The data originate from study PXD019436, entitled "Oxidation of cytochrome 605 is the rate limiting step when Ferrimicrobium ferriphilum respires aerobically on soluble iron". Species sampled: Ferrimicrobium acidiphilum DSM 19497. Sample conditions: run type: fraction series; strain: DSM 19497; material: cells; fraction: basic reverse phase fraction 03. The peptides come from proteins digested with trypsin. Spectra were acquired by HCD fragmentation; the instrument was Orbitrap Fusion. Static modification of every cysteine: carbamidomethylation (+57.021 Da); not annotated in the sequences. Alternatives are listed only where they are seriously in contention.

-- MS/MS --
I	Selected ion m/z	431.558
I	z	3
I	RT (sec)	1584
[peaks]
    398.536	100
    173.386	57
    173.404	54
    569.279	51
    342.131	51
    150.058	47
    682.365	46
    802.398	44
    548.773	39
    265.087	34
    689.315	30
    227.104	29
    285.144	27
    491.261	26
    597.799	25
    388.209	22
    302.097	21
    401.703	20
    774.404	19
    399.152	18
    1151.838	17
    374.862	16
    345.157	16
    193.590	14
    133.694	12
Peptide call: VPDDALIHAQ[Deamidated]GR [leaning]
Labelled peaks: y5²⁺ at 285.144, int DDA at 302.097, y11³⁺ at 398.536, int PDDA at 399.152, y9²⁺ at 491.261, y10²⁺ at 548.773, y5 at 569.279, y6 at 682.365